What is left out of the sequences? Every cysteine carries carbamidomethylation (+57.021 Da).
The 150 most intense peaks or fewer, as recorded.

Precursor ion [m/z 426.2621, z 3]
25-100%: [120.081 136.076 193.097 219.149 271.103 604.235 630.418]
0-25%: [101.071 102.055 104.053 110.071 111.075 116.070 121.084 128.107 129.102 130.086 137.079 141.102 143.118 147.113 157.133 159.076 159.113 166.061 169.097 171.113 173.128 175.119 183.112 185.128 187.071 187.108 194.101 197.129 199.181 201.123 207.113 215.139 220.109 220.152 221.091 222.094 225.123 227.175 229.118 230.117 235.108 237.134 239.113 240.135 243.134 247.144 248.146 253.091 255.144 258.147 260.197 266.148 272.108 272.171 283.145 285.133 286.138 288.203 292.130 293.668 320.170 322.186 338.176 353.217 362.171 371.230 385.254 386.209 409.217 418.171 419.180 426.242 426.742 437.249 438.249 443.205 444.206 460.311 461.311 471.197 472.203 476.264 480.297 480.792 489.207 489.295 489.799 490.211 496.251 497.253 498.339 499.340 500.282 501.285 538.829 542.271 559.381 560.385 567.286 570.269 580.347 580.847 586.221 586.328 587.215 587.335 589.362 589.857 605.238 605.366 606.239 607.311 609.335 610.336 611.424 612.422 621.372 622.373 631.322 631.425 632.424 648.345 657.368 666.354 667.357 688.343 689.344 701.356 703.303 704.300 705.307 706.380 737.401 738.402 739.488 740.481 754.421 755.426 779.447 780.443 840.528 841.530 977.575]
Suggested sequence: VTVHTQIILPR
Match probability: 99%
Calculated mass: 1275.7663 Da
Precursor error: -1.4 ppm
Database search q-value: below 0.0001
Precursor neutral mass: 1275.764 Da
Fragment ions: {"175.12": "y(1) +R", "272.17": "y(2) +P", "385.25": "y(3) +L", "498.34": "y(4) +I", "611.42": "y(5) +I", "739.49": "y(6) +Q", "840.53": "y(7) +T", "977.58": "y(8) +H", "489.30": "y(8)(2+)", "538.83": "y(9)(2+) +V", "589.36": "y(10)(2+) +T", "201.12": "b(2) +VT", "437.25": "b(4) +VH", "666.35": "b(6) +TQ", "779.45": "b(7) +I", "255.14": "y(2)-17", "480.30": "y(8)-18(2+)", "580.35": "y(10)-18(2+)", "580.85": "y(10)-17(2+)", "183.11": "b(2)-18", "648.35": "b(6)-18", "173.13": "a(2)", "101.07": "immonium Q", "110.07": "immonium H", "111.08": "immonium H 13C", "489.80": "y(8)(2+) 13C", "499.34": "y(4) 13C", "612.42": "y(5) 13C", "667.36": "b(6) 13C", "841.53": "y(7) 13C"}
Another precursor seems to contribute: FVDAFHD/2 at m/z 425.69, with b(2) 247.14, y(2) 271.10, b(3) 362.17, y(3) 418.17, y(4) 489.21, y(5) 604.24, y(6) 703.30

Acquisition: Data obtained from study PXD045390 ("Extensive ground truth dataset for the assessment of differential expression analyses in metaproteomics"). Cleavage enzyme: trypsin. Which instrument and fragmentation? Orbitrap Exploris 480 and HCD.